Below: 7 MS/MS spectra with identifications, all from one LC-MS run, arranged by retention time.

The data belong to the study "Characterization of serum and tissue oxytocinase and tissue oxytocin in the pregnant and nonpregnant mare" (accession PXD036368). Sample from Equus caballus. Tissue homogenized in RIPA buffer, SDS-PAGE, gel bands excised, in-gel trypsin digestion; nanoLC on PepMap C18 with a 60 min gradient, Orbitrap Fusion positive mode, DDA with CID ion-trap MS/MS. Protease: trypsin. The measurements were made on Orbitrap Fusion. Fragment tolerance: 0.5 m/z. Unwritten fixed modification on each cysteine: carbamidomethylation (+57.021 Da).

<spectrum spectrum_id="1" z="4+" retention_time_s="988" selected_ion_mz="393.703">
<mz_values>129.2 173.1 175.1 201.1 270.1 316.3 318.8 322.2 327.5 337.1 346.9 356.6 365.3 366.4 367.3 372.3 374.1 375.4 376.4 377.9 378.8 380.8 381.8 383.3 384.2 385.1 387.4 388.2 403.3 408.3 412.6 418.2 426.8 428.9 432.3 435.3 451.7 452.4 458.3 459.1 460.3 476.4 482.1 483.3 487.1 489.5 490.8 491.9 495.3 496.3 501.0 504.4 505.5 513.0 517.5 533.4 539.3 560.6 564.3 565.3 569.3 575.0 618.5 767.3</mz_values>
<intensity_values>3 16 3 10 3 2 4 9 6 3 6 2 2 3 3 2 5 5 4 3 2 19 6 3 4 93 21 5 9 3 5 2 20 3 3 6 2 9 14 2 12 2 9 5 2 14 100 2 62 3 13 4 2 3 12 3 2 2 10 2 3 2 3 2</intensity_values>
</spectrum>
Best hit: AQHSDNNIKELFR, probability 99%
Modified residues: none
Formula: C67H106N22O22
Matched intensity: 16%
Ion assignments: {"458.3": "y11^3", "501.0": "y12^3", "460.3": "y7^2", "517.5": "y8^2", "564.3": "y4", "322.2": "y2", "403.3": "y6^2", "435.3": "y3", "175.1": "y1", "539.3": "b5", "565.3": "y4 13C", "767.3": "b7"}

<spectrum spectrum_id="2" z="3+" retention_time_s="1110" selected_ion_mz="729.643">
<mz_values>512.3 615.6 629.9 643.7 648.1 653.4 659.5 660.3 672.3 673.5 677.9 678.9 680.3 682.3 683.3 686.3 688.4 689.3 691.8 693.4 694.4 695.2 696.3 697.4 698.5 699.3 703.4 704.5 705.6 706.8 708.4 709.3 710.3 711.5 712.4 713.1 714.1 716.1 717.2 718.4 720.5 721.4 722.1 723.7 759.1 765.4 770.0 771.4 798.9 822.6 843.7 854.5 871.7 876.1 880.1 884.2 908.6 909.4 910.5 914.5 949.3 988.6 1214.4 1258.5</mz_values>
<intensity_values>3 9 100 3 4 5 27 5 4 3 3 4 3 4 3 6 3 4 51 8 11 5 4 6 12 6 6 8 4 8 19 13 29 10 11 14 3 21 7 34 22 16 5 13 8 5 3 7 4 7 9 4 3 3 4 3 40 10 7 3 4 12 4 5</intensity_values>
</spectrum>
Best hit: NPCGDNNGGCEQICVLSHR, probability 90%
Modified residues: only the fixed ones
Formula: C84H135N31O32S3
Matched intensity: 28%
Protein match: Low-density lipoprotein receptor-related protein 2 (LRP2, F6ZGI6)
Ion assignments: {"691.8": "y18^3", "908.6": "y16^2", "659.5": "y17^3", "708.4": "y12^2", "723.7": "prec-18^3", "988.6": "y17^2", "822.6": "y14^2", "771.4": "y6", "765.4": "y13^2", "880.1": "y15^2", "512.3": "y4"}

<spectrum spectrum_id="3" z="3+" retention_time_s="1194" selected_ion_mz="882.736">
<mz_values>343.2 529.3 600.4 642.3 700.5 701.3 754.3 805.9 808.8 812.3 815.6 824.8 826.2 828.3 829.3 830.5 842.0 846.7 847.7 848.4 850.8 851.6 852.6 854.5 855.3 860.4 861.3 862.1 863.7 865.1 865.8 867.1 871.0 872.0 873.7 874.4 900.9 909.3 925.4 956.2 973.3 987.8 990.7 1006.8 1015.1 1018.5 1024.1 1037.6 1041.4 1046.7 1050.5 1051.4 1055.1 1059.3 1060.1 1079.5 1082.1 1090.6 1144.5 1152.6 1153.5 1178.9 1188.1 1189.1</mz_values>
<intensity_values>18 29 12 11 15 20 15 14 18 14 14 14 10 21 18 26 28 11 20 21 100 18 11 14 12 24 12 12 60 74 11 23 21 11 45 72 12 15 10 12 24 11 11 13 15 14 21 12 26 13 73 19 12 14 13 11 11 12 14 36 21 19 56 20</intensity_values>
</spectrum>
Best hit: (-17.03)-QTPPRPAEETGPQEEEGETAGEAPR, probability 90%
Modified residues: cyclisation to pyroglutamate on the N-terminus
Formula: C109H168N32O45
Matched intensity: 27%
Protein match: Spectrin beta chain (SPTB, A0A3Q2HTV6)
Ion assignments: {"1050.5": "b20-18^2", "1188.1": "b23^2", "1152.6": "b22^2", "529.3": "y5", "830.5": "y8", "860.4": "b8", "1024.1": "b19^2", "701.3": "y7", "343.2": "y3", "909.3": "b17^2", "812.3": "y23^3 or y8-18", "1090.6": "b10", "861.3": "b8 13C", "600.4": "y6", "642.3": "b6-18"}

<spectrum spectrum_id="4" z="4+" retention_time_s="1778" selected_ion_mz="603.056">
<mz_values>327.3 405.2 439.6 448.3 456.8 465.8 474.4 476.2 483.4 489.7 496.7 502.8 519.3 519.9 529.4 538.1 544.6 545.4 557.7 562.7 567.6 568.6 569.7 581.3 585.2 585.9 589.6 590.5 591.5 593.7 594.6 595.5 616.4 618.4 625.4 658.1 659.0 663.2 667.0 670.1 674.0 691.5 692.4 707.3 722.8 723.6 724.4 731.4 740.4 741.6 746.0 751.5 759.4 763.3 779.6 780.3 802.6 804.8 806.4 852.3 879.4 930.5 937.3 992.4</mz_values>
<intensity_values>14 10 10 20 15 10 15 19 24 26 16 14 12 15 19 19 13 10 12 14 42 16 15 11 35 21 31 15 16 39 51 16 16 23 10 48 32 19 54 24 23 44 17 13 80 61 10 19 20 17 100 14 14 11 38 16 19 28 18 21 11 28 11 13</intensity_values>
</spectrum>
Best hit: SSYSLADQLELNPDFSRPNKK, probability 90%
Modified residues: none
Formula: C105H165N29O36
Matched intensity: 24%
Protein match: Glycogen debranching enzyme (AGL, A8BQB4)
Ion assignments: {"746.0": "y19^3", "722.8": "y12^2", "658.1": "y11^2", "691.5": "y18^3", "779.6": "y13^2", "852.3": "b8", "538.1": "b5"}

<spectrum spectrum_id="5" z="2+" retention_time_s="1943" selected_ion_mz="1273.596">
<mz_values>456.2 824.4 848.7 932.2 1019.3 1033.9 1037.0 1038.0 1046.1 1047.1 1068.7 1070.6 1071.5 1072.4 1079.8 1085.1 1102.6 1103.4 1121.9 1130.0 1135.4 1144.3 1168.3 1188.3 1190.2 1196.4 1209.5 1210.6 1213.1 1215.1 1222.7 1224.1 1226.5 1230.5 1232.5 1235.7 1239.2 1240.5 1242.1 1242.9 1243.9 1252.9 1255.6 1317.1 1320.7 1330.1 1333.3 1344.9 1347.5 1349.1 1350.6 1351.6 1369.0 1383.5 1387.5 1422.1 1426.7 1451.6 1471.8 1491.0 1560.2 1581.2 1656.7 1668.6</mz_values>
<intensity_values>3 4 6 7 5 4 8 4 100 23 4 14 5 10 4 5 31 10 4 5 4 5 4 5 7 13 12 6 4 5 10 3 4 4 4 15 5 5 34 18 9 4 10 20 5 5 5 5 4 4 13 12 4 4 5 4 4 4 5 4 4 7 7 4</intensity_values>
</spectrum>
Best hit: ASAILPGGPDSETPSNEVFQESGEK, probability 90%
Modified residues: none
Formula: C108H168N28O43
Matched intensity: 34%
Protein match: Niban apoptosis regulator 1 (NIBAN1, A0A9L0THA7)
Ion assignments: {"1046.1": "y20^2", "1102.6": "y21^2", "1235.7": "y11-18", "1196.4": "b13", "1350.6": "y12", "1351.6": "y12 13C", "824.4": "y7", "1451.6": "y13", "456.2": "b5"}

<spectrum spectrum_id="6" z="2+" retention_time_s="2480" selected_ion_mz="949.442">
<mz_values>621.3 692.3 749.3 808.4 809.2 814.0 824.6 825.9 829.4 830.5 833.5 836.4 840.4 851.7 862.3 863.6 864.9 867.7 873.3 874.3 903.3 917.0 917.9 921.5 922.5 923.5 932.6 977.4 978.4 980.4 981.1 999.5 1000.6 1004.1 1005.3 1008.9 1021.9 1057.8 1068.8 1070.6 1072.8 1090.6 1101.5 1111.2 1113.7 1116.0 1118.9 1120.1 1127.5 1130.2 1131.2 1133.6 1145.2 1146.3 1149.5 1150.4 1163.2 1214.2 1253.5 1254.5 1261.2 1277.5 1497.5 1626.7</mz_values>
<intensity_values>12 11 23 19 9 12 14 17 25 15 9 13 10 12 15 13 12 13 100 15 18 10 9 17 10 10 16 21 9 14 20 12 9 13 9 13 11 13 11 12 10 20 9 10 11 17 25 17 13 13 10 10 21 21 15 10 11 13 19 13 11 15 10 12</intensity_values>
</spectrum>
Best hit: GDETELYIDIGAYGEPR, probability 99%
Modified residues: none
Formula: C83H124N20O31
Matched intensity: 29%
Protein match: Delta(24)-sterol reductase (DHCR24, A0A9L0SHN5)
Ion assignments: {"749.3": "y7", "977.4": "y9", "1090.6": "y10", "1253.5": "y11", "808.4": "b7", "903.3": "b8-18", "921.5": "b8", "1149.5": "b10", "1277.5": "b12", "862.3": "y8", "1254.5": "y11 13C", "863.6": "y15^2", "621.3": "y5", "1626.7": "b15", "692.3": "y6", "1150.4": "b10 13C", "922.5": "b8 13C", "1497.5": "b14", "978.4": "y9 13C"}

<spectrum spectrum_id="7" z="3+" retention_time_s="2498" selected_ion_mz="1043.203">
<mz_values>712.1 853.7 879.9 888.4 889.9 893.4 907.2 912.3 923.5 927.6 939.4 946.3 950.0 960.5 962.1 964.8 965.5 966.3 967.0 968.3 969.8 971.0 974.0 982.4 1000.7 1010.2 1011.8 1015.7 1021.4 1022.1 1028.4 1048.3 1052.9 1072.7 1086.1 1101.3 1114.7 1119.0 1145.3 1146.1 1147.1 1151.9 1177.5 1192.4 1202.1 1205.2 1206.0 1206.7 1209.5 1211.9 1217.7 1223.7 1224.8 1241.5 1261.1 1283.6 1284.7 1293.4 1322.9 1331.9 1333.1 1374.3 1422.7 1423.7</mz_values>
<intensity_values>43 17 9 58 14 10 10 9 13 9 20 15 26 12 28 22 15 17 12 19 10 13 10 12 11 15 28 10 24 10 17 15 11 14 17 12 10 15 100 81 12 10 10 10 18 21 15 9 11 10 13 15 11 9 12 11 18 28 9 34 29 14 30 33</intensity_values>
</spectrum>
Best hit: IPAVSDVPTELHVSFLPPSQNSNTLYSSK, probability 90%
Modified residues: none
Formula: C140H219N35O46
Matched intensity: 13%
Ion assignments: {"712.1": "y13^2", "1423.7": "y26^2", "1422.7": "y13", "853.7": "b16^2", "1223.7": "y22^2", "1374.3": "y25^2", "1322.9": "b25^2"}